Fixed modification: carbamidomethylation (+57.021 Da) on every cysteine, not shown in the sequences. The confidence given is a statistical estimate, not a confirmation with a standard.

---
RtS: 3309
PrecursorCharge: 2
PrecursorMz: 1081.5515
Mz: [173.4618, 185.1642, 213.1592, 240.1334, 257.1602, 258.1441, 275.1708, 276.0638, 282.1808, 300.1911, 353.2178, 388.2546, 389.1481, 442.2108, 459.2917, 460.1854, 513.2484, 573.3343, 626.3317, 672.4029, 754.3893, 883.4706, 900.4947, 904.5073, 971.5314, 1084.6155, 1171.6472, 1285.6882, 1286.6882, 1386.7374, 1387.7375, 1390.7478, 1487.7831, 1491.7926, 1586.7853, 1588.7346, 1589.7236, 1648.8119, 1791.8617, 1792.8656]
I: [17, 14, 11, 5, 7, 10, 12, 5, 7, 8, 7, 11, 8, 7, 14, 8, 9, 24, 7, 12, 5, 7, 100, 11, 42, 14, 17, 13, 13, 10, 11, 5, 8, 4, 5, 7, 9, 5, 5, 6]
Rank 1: IVSAGSCTTNSLAPMVNALQK (confidence 99%)
Mods: only the fixed ones
Chemical formula: C90H156N26O31S2
Calculated mass: 2161.0871 Da
Mass error: +0.6 ppm
Bond coverage: 15 of 20
Precursor neutral mass: 2161.088 Da
Order taken from the database: I1-V2, G5-C7, P14-M15, Q20-K21
Fragment assignments: 275.17 y2, 388.25 y3, 459.29 y4, 573.33 y5, 672.40 y6, 900.49 y8, 971.53 y9, 1084.62 y10, 1171.65 y11, 1285.69 y12, 1386.74 y13, 1487.78 y14, 1791.86 y17, 213.16 b2, 300.19 b3, 257.16 y2-18, 258.14 y2-17, 883.47 y8-17, 282.18 b3-18, 353.22 b4-18, 185.16 a2, 442.21 PMVN internal, 513.25 PMVNA internal, 626.33 PMVNAL internal, 1286.69 y12 iso1, 1387.74 y13 iso1, 1792.87 y17 iso1

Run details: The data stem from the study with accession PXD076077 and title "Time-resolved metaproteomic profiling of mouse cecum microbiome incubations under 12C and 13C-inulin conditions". The enzyme used for digestion was trypsin. The mass spectrometer used was Orbitrap Fusion, with HCD as the fragmentation method.